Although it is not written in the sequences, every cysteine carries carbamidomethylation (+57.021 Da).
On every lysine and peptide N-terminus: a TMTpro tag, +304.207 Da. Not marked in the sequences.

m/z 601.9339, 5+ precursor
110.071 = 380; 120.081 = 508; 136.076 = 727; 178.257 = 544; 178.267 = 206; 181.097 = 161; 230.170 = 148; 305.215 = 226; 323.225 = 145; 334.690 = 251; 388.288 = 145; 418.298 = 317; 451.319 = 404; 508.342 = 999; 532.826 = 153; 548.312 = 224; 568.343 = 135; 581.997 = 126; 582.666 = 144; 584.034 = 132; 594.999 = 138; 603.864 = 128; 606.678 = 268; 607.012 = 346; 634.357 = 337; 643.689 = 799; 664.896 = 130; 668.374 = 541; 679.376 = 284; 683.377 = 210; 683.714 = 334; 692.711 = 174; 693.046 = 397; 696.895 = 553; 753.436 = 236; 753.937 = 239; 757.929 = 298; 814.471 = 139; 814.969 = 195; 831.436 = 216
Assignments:
m/z 110.071: immonium H
m/z 120.081: immonium F
m/z 136.076: immonium Y
m/z 305.215: intact tag
m/z 334.690: y3²⁺
m/z 451.319: y1
m/z 508.342: y2
m/z 532.826: b6²⁺
m/z 548.312: b12³⁺
m/z 568.343: b7²⁺
m/z 581.997: b13³⁺
m/z 603.864: b8²⁺
m/z 643.689: b15³⁺
m/z 668.374: y3
m/z 692.711: b16³⁺
m/z 693.046: b16³⁺ isotope
m/z 696.895: b10²⁺
m/z 753.436: b11²⁺
m/z 753.937: b11²⁺ isotope
m/z 831.436: y4
Likeliest peptide: RTELFIAAEGIHTGQFVYCGK 0.90
Elemental formula: C124[13C]14H215N31[15N]4O37S | Intensity explained: 62% | Bond coverage: 13 of 20 | Measured neutral mass: 3004.633 Da

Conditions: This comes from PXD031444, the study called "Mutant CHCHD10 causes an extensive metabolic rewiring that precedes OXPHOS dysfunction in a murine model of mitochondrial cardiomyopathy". Source organism: Mus musculus. Experimental condition: material: heart. Proteins were subjected to digestion with trypsin. Measured on Orbitrap Fusion Lumos (HCD).